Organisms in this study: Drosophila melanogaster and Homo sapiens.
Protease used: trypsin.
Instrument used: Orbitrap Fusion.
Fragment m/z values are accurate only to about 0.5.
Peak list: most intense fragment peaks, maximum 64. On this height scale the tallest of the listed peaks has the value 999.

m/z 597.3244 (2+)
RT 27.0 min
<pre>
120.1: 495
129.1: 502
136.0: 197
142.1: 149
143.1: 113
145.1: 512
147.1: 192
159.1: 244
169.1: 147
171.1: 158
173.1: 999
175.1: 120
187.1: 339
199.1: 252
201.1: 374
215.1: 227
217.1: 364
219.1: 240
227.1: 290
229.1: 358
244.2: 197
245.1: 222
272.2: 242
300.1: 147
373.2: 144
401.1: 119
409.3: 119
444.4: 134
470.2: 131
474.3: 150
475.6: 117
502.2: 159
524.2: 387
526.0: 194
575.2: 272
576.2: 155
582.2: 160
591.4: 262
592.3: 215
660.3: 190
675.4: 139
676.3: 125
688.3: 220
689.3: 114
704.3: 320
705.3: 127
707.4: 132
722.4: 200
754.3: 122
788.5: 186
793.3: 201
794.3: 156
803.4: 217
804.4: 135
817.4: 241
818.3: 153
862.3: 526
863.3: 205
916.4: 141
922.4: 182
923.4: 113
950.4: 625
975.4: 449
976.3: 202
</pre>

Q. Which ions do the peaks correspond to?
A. y2 at 219.1; y5 at 575.2; y6 at 722.4; y7 at 793.3; y8 at 922.4; b2 at 173.1; b3 at 272.2; b4 at 401.1; b8 at 862.3; b9 at 975.4; a2 at 145.1; a3 at 244.2; a4 at 373.2; immonium F at 120.1; b8 isotope at 863.3; y8 isotope at 923.4; b9 isotope at 976.3

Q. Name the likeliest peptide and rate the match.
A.
  TAVEAFKDILS (99%)

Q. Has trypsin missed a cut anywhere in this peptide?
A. 1: after K7.